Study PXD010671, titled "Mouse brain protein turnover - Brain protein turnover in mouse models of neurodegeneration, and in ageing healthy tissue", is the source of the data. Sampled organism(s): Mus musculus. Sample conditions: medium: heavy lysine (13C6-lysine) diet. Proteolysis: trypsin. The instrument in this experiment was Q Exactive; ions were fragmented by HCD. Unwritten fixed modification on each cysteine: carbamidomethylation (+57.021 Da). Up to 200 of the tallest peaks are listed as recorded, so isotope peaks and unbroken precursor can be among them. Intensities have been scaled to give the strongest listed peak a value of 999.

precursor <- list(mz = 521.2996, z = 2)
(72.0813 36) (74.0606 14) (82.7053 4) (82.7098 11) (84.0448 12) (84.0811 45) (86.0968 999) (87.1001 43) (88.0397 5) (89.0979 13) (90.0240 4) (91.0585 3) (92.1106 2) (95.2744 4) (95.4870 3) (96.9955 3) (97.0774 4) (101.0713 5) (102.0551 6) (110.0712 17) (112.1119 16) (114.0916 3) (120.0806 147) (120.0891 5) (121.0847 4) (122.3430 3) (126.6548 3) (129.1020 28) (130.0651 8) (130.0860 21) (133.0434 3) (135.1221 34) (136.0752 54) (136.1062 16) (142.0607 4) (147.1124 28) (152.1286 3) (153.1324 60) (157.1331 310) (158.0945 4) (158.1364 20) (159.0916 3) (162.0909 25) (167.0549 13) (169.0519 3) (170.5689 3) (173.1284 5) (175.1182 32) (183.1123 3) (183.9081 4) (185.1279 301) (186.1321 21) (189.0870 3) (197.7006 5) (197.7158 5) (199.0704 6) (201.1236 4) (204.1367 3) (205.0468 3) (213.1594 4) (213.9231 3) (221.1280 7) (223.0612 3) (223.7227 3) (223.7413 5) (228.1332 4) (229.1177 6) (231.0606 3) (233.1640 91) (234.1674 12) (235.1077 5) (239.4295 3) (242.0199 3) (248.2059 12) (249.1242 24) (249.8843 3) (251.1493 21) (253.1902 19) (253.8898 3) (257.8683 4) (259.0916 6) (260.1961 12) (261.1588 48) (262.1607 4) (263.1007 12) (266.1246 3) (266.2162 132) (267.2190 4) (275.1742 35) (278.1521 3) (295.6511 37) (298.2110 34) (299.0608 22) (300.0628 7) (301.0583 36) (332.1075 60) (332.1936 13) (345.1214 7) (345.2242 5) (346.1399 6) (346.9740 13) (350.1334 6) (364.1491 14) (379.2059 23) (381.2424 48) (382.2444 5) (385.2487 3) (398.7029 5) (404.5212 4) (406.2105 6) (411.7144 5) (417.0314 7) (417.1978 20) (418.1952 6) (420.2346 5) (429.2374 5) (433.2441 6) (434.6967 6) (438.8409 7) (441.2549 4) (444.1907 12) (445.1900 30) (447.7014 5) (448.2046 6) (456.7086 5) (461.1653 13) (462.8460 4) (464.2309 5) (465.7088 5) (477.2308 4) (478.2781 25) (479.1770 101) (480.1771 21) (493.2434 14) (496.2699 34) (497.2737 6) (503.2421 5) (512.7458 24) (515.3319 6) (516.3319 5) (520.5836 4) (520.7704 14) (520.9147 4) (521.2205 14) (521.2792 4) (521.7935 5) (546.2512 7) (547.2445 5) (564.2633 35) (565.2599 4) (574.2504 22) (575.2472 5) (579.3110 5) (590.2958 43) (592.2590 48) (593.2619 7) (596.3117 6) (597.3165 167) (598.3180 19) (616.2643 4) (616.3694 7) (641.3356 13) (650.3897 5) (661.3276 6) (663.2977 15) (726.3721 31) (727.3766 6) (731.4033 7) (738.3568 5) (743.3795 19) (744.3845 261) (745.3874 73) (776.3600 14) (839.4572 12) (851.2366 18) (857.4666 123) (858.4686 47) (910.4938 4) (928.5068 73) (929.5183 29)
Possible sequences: {"LAIFTDDIK[Label:13C(6)]": "near certain, 99%"}
Modifications: a heavy SILAC label on K9
Backbone bonds with an ion: 8 of 8
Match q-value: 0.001
Annotation: 153.1324: y1; 266.2162: y2; 381.2424: y3; 496.2699: y4; 597.3165: y5; 744.3845: y6; 857.4666: y7; 429.2374: y7^2; 928.5068: y8; 185.1279: b2; 298.2110: b3; 135.1221: y1-H2O; 136.1062: y1-NH3; 248.2059: y2-H2O; 579.3110: y5-H2O; 726.3721: y6-H2O; 839.4572: y7-H2O; 420.2346: y7-H2O^2; 910.4938: y8-H2O; 157.1331: a2; 201.1236: internal-DI-CO; 221.1280: internal-FT-CO; 229.1177: internal-DI; 231.0606: internal-DD; 233.1640: internal-IF-CO; 249.1242: internal-FT; 261.1588: internal-IF; 332.1075: internal-TDD; 332.1936: internal-AIF; 346.1399: internal-FTD-H2O; 364.1491: internal-FTD; 433.2441: internal-AIFT; 445.1900: internal-TDDI; 477.2308: internal-IFTD; 479.1770: internal-FTDD; 74.0606: T immonium; 86.0968: L/I immonium; 88.0397: D immonium; 120.0806: F immonium; 87.1001: L/I immonium iso1; 121.0847: F immonium iso1; 158.1364: a2 iso1; 186.1321: b2 iso1; 234.1674: internal-IF-CO iso1; 262.1607: internal-IF iso1; 267.2190: y2 iso1; 382.2444: y3 iso1; 480.1771: internal-FTDD iso1; 497.2737: y4 iso1; 598.3180: y5 iso1; 727.3766: y6-H2O iso1; 745.3874: y6 iso1; 858.4686: y7 iso1; 929.5183: y8 iso1